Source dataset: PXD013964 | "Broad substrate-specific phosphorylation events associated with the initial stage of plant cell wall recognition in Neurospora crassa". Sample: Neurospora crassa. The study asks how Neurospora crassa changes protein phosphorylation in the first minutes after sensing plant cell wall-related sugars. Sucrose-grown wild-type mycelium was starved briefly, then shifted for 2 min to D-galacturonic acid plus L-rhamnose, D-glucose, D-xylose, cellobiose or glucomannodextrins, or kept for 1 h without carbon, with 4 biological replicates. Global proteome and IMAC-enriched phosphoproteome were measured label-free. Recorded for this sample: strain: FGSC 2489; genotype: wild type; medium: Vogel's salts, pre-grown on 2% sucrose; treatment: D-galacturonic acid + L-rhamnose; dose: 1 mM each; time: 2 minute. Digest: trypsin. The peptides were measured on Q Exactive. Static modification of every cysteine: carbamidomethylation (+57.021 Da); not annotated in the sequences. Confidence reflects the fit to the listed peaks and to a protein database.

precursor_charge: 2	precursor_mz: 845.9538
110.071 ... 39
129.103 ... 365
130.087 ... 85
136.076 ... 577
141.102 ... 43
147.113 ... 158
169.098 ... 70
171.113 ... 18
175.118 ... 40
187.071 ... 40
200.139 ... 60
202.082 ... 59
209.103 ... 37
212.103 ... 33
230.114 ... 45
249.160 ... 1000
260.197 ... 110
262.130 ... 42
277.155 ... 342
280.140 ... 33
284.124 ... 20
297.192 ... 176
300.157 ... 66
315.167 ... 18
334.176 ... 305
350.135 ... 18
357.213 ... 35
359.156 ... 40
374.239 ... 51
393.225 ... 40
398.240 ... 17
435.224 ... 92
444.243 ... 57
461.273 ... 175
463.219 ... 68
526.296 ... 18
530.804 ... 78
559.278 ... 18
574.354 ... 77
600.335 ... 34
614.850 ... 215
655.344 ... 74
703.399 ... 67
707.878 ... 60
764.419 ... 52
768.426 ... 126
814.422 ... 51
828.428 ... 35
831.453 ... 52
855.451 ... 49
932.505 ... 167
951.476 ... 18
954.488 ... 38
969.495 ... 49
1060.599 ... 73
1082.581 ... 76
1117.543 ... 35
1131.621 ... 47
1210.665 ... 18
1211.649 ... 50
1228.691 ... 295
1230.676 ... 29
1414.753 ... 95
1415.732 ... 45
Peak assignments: 129.10 -> y1-H2O, 130.09 -> y1-NH3, 136.08 -> immonium Y, 141.10 -> internal PA-CO, 147.11 -> y1, 169.10 -> internal PA, 171.11 -> internal IG, 187.07 -> internal GE, 200.14 -> internal AK, 202.08 -> internal SN, 212.10 -> internal TQ-H2O, 230.11 -> internal TQ, 249.16 -> a2, 260.20 -> y2, 277.16 -> b2, 284.12 -> internal GEP, 297.19 -> internal PAK, 300.16 -> internal IGE, 315.17 -> internal ISN, 334.18 -> b3, 357.21 -> y3-NH3, 359.16 -> internal TQE, 374.24 -> y3, 398.24 -> internal PAKT, 435.22 -> a4, 444.24 -> y4-NH3, 461.27 -> y4, 463.22 -> b4, 526.30 -> internal PAKTQ, 530.80 -> y9^2, 559.28 -> b10^2, 574.35 -> y5, 614.85 -> y11^2, 655.34 -> internal PAKTQE, 703.40 -> y6, 707.88 -> y13^2, 764.42 -> y14^2, 814.42 -> y7-NH3, 831.45 -> y7, 932.51 -> y8, 1060.60 -> y9, 1117.54 -> b10, 1210.67 -> y11-H2O, 1211.65 -> y11-NH3, 1228.69 -> y11, 1414.75 -> y13
Interpretation: YIGEPAKTQEISNLK
Probability: 0.99
Mods: none | Theoretical neutral mass: 1689.8938 Da | Precursor mass error: -0.4 ppm | Explained intensity: 88% | Cleavages seen: 13 of 14 | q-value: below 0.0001 | Order taken from the database: P5-A6